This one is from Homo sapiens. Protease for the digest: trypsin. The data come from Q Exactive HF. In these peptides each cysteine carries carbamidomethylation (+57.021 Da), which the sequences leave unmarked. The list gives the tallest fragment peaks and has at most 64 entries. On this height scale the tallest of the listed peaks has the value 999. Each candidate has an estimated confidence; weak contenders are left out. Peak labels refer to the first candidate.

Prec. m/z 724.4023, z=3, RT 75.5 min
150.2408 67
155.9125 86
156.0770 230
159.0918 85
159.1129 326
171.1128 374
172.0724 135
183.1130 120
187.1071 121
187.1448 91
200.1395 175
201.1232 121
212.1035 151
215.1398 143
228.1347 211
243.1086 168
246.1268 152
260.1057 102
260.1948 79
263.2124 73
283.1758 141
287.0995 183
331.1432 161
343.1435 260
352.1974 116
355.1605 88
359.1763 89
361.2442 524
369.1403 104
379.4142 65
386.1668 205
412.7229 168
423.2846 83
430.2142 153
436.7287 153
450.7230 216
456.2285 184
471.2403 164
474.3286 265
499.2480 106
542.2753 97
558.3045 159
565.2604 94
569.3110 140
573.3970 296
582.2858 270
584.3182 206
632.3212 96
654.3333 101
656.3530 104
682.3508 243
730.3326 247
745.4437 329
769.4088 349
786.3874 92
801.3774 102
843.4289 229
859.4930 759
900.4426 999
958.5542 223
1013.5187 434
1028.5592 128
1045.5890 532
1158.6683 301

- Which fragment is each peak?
  * 260.1948 = y2 +IK
* 361.2442 = y3 +T
* 474.3286 = y4 +I
* 573.3970 = y5 +V
* 745.4437 = y7 +GD
* 859.4930 = y8 +N
* 958.5542 = y9 +V
* 1045.5890 = y10 +S
* 1158.6683 = y11 +I
* 171.1128 = b2 +VA
* 228.1347 = b3 +G
* 359.1763 = b4 +M
* 430.2142 = b5 +A
* 558.3045 = b6 +K
* 769.4088 = b8 +PN
* 900.4426 = b9 +M
* 450.7230 = b9++
* 1013.5187 = b10 +I
* 1028.5592 = y10-NH3
* 200.1395 = a3
* 159.1129 = int. SV-CO
* 172.0724 = int. NG
* 183.1130 = int. IS-H2O
* 187.1071 = int. SV
* 187.1448 = int. IT-CO
* 201.1232 = int. IS
* 212.1035 = int. PN
* 215.1398 = int. IT
* 260.1057 = int. AGM
* 287.0995 = int. NGD
* 331.1432 = int. AGMA
* 343.1435 = int. PNM
* 386.1668 = int. VNGD
* 456.2285 = int. PNMI
* 471.2403 = int. KPNM
* 569.3110 = int. PNMII

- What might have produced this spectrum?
  VAGMAKPNMIISVNGDVITIK 99%

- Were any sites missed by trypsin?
  No missed sites.